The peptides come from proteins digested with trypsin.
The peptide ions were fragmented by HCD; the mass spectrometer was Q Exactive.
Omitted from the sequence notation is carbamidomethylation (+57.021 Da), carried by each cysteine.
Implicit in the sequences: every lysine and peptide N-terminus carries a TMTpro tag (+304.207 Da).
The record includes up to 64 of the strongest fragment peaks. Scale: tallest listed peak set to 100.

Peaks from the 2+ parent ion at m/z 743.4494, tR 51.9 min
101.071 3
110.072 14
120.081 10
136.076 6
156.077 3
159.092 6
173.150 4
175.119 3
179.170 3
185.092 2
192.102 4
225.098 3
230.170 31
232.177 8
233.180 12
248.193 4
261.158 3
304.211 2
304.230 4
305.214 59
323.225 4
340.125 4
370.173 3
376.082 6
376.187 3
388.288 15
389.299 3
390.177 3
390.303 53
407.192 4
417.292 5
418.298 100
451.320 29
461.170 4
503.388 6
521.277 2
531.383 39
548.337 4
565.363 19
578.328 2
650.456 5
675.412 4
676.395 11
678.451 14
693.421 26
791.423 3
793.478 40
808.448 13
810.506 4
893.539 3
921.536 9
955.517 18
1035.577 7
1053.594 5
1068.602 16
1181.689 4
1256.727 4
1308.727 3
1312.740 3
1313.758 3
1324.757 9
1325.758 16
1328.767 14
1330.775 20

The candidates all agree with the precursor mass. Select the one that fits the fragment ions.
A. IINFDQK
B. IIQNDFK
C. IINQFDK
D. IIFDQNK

Option D. b and y ions with a match: 6 for A, 6 for B, 6 for C and 12 for D.

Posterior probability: 99%
Peaks accounted for:
101.071  imm(Q)
120.081  imm(F)
261.158  int IF
305.214  whole tag
376.187  int IFD
390.303  a1
418.298  b1
451.320  y1
503.388  a2
531.383  b2
548.337  y2-NH3
565.363  y2
650.456  a3
675.412  y3-H2O
676.395  y3-NH3
678.451  b3
693.421  y3
791.423  y4-NH3
793.478  b4
808.448  y4
893.539  a5
921.536  b5
955.517  y5
1035.577  b6
1068.602  y6